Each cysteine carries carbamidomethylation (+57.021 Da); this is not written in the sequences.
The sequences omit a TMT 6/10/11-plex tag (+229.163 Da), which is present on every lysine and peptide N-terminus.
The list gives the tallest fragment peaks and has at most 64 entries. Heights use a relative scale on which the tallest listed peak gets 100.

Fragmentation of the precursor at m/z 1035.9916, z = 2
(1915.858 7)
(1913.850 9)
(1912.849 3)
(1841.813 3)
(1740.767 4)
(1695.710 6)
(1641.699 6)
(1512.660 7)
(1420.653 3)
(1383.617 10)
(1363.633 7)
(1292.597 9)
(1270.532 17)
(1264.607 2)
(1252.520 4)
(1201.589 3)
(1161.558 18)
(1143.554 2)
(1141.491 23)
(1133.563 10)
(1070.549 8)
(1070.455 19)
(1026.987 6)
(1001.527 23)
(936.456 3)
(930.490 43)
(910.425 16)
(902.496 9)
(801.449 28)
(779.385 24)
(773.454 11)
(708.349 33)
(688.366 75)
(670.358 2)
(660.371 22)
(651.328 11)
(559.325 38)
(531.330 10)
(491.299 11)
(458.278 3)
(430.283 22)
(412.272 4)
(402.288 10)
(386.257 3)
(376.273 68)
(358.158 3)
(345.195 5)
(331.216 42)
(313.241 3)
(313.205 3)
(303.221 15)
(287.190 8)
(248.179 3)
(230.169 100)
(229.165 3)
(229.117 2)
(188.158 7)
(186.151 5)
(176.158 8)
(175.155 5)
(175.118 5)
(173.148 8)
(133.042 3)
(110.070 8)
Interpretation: TVEEIEACMAGCDK
Chance of being right: 99%
Precursor mass error: -7.3 ppm | Explained intensity: 87% | Bonds covered: 13 of 13 | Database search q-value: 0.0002 | Neutral mass: 2069.969 Da | Order not shown by the fragments: none
Annotation:
230.169 → tag ion
688.366 → b4
376.273 → y1
930.490 → b6
331.216 → b1
559.325 → b3
708.349 → y4
801.449 → b5
779.385 → y5
1141.491 → y8
1001.527 → b7
430.283 → b2
660.371 → a4
1070.455 → y7
1161.558 → b8
1270.532 → y9
910.425 → y6
303.221 → a1
491.299 → y2
773.454 → a5
651.328 → y3
402.288 → a2
531.330 → a3
1133.563 → a8
1383.617 → y10
1292.597 → b9
902.496 → a6
1363.633 → b10
1512.660 → y11
1695.710 → b13
1026.987 → parent-18^2+
1641.699 → y12
1740.767 → y13
412.272 → b2-18
1252.520 → y9-18
1420.653 → b11
133.042 → immonium C(cam)
358.158 → int. VEE
1143.554 → b8-18
229.117 → int. VE
1264.607 → a9
670.358 → b4-18

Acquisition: Proteolysis: trypsin. These are HCD spectra.